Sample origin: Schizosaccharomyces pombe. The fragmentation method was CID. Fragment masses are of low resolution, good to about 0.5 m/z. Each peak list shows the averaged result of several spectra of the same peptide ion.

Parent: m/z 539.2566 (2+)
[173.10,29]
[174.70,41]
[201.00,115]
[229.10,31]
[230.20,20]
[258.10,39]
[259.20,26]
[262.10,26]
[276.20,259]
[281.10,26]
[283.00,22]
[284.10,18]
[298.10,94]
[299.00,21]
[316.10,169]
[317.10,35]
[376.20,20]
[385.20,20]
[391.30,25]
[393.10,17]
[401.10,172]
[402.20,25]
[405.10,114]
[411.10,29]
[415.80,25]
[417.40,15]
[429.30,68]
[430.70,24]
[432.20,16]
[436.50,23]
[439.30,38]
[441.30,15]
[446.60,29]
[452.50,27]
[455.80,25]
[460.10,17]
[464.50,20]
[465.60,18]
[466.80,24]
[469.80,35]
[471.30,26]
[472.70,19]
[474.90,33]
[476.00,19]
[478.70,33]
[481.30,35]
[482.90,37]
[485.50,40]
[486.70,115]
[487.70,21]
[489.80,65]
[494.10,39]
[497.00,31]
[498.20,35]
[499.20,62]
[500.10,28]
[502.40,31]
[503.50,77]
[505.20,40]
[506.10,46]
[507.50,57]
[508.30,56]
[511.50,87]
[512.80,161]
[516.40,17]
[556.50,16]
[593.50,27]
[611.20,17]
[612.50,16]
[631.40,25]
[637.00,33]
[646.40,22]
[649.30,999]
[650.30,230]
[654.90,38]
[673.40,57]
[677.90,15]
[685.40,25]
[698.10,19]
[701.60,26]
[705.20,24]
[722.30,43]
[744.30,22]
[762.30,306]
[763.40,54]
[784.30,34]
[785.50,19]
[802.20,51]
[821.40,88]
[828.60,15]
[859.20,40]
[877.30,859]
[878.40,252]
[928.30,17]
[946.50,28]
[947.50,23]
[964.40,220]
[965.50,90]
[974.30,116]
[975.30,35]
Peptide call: LSDLDEETR, very strong, 99%
Mods: none
Bond coverage: 6 of 8
Protein: Nuclear movement protein nudc (nudc, O60166)
Protein positions: 115-123
Taxon: Schizosaccharomyces pombe
Ion assignments: y2 = 276.20, y3 = 405.10, y5 = 649.30, y6 = 762.30, y7 = 877.30, y8 = 964.40, b2 = 201.00, b3 = 316.10, b4 = 429.30, b6 = 673.40, b7 = 802.20, y2-H2O = 258.10, y6-H2O = 744.30, b3-H2O = 298.10, b4-H2O = 411.10, b7-H2O = 784.30, a2 = 173.10, y5 iso1 = 650.30, y6 iso1 = 763.40, y7 iso1 = 878.40, y8 iso1 = 965.50